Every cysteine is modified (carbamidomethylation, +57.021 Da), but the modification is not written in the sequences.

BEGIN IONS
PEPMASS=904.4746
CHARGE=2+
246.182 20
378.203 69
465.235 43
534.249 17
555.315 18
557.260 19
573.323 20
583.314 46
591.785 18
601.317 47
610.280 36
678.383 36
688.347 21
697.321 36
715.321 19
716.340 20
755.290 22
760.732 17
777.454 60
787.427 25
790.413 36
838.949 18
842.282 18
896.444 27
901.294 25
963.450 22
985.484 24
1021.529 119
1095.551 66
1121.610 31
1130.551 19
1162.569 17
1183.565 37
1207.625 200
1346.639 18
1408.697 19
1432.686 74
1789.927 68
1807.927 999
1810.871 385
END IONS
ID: IDASK(hib)SVDEVFGEVVK [weak, 40%]
Neutral mass: 1806.935 Da
Matched peaks:
246.182: y2
557.260: b10-NH3++
573.323: a5
583.314: b5-H2O
601.317: b5
678.383: y6
688.347: b6
777.454: y7
787.427: b7
790.413: y14++
1021.529: y9
1130.551: b10
1207.625: y11
1807.927: precursor

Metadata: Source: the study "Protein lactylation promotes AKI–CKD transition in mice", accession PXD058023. The sample analysed here came from Mus musculus. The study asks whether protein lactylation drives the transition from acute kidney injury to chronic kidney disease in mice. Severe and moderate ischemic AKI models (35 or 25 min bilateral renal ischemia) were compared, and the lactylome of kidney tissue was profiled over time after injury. Experimental condition: material: kidney. Protein digestion was performed with trypsin. Instrument = timsTOF Pro. Note that fragments of known charge are reported as if singly charged.